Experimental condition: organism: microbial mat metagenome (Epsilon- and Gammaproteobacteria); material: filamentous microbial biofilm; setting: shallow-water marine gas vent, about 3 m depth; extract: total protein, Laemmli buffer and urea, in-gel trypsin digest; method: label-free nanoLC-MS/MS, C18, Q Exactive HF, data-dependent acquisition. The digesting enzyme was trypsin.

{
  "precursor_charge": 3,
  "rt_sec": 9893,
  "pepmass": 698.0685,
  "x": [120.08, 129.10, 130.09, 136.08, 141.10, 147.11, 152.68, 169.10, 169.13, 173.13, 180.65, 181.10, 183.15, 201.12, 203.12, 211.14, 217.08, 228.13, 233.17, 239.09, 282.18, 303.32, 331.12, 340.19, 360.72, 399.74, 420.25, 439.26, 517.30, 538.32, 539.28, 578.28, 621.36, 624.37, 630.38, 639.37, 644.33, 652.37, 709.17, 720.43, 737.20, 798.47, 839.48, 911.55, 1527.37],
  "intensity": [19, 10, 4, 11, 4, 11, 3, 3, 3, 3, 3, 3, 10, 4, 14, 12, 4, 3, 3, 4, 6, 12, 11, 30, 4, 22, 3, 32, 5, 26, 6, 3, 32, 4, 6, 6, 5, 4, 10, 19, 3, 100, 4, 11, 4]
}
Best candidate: (+26)-IAEVVTVTDNLIPALEQLK (highly likely, 90%)
Calculated mass: 2091.1827 Da; Matched intensity: 77%; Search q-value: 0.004; Neutral mass: 2091.184 Da
Fragment annotation:
y1-H2O 129.10
y1-NH3 130.09
internal-PA-CO 141.10
y1 147.11
internal-PA 169.10
internal-VT-CO 173.13
a2 183.15
internal-VT 201.12
b2 211.14
internal-TD 217.08
internal-NL 228.13
internal-IPA 282.18
internal-TDN 331.12
b3 340.19
y7++ 399.74
b4 439.26
y4 517.30
b5 538.32
internal-PALEQ 539.28
b6-H2O 621.36
y5 630.38
b6 639.37
internal-PALEQL 652.37
b7-H2O 720.43
y7 798.47
b8 839.48
y8 911.55